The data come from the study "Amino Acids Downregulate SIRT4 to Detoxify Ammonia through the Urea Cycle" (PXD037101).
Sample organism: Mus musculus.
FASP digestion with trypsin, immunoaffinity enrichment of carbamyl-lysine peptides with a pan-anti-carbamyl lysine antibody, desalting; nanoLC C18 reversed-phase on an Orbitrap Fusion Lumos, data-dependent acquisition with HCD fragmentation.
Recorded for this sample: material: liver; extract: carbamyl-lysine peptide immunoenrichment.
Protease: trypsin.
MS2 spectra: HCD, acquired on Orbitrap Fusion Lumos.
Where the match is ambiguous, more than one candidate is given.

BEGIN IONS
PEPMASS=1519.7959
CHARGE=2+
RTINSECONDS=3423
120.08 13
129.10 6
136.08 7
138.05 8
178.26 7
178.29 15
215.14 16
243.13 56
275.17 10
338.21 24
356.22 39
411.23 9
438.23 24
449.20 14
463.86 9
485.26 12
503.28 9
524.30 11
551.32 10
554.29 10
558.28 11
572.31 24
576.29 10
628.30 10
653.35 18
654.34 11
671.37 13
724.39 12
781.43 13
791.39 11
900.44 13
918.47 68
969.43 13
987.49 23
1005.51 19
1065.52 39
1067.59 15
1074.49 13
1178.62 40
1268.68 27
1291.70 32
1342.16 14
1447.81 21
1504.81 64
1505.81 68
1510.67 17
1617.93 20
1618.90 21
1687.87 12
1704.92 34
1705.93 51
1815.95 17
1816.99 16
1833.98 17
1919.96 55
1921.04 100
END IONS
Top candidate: ELLFSVDNSISQ(deam)SIGGVILFHETLYQK [low, 50%] / ELLFSVDNSISQSIGGVILFHETLYQK at M+1 [very low, 30%]
The extra dalton could be deamidation or an isotope peak.
Peak labels for the leading candidate: {"immonium F": 120.08, "y1-H2O": 129.10, "immonium Y": 136.08, "a2": 215.14, "b2": 243.13, "y2": 275.17, "b3-H2O": 338.21, "b3": 356.22, "y3": 438.23, "internal-FSVD": 449.20, "b4": 503.28, "y4": 551.32, "b5-H2O": 572.31, "b6-H2O": 671.37, "b8-H2O": 900.44, "b8": 918.47, "b9-H2O": 987.49, "b9": 1005.51, "y8": 1065.52, "y9": 1178.62, "y10": 1291.70, "y24 2+": 1342.16, "y12": 1447.81, "y13": 1504.81, "y13 isotope": 1505.81, "y14": 1617.93, "y15-NH3": 1687.87, "y15": 1704.92, "y15 isotope": 1705.93, "y16-H2O": 1815.95, "y16": 1833.98, "y17": 1921.04}